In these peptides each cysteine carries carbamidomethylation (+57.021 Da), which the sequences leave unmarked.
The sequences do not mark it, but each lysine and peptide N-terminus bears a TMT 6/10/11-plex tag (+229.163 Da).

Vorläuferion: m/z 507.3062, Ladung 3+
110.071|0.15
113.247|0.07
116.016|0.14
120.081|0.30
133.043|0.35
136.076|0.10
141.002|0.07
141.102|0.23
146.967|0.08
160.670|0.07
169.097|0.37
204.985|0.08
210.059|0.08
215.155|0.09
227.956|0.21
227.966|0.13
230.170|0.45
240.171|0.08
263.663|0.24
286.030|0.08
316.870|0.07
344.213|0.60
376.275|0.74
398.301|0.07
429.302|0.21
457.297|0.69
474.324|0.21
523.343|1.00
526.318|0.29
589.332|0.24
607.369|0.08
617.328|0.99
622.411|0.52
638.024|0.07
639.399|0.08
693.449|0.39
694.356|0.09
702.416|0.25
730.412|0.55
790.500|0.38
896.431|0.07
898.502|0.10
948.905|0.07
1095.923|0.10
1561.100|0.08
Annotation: 376.275 is y1 +K, 523.343 is y2 +F, 622.411 is y3 +V, 693.449 is y4 +A, 790.500 is y5 +P, 344.213 is b1 +N, 457.297 is b2 +I, 617.328 is b3 +C, 730.412 is b4 +L, 898.502 is b6 +PA, 429.302 is a2, 589.332 is a3, 702.416 is a4, 141.102 is internal-PA-CO, 169.097 is internal-PA, 120.081 is immonium F, 133.043 is immonium C(cam), 230.170 is intact tag
Putative IDs:
- NICLPAVFK 0.99
Modified residues: only the fixed ones
Molecular formula: C65[13C]8H120N14[15N]2O16S
Theoretical neutral mass: 1518.8998 Da
Precursor mass error: -2.0 ppm
Matched intensity: 74%
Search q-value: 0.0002
Order not shown by the fragments: none

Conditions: The sample originates from Drosophila melanogaster. The study asks how the Cul4-DDB1 substrate receptor BRWD3 controls H3K4 methylation in Drosophila. Anti-HA immunoprecipitates from embryos expressing BRWD3-HA and from Oregon-R control embryos (three biological replicates each) were TMT-labelled, pooled and analysed together to find BRWD3 interactors. Conditions of this sample: material: embryos; time: 18-24 h after egg laying; extract: anti-HA immunoprecipitation; mixed conditions: BRWD3-HA IP and Oregon-R control IP, 3 replicates each. The protein sample was treated with trypsin for digestion. Fragment spectra were generated by HCD and measured on Orbitrap Fusion.